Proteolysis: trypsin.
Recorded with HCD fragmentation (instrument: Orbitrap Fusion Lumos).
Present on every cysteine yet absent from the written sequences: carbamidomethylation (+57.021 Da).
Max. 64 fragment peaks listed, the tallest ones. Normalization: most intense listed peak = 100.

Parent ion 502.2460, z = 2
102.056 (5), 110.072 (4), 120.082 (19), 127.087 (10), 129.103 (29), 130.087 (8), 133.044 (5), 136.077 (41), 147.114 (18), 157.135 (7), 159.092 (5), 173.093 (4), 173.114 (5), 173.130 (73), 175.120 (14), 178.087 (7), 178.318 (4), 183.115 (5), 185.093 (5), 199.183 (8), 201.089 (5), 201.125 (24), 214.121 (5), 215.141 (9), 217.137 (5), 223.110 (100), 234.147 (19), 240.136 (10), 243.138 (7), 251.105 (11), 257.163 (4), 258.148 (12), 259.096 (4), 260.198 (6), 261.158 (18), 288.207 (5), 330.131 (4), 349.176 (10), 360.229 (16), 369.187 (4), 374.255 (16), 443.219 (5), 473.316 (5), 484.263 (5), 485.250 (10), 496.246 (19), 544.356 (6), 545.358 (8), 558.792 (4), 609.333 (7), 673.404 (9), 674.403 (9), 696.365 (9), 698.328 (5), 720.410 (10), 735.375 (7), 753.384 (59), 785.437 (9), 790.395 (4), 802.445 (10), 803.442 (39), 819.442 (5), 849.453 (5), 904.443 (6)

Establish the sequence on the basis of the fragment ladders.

Precursor m/z 502.2460 at 2+ works out to 1002.477 Da neutral mass.

The y ladder begins at 19.018 (water plus a proton) and is read from the C-terminus:
y1 147.114: +128.096 = K
y2 234.147: +87.033 = S
y3 349.176: +115.029 = D
y4 496.246: +147.070 = F
y5 609.333: +113.087 = L/I
y6 696.365: +87.032 = S
y7 753.384: +57.019 = G
From the last y ion to the whole peptide (MH+): 250.10 = a gap that fits S + Y (order open)

These singly charged ions give only part of the sequence: [gap 250.10]GSLFDSK. L is written for L/I.

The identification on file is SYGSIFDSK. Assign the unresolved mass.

250.10: SY, 250.095 by calculation
Its calculated mass is 1002.466 Da, and the precursor gives 1002.477.

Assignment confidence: 0.99
Annotated peaks: Imm-F = 120.082 | y1-H2O = 129.103 | y1-NH3 = 130.087 | Imm-Y = 136.077 | y1 = 147.114 | a2 = 223.110 | y2 = 234.147 | GSI-H2O internal = 240.136 | b2 = 251.105 | GSI internal = 258.148 | y3 = 349.176 | y4 = 496.246 | y5 = 609.333 | y6 = 696.365 | y7-H2O = 735.375 | y7 = 753.384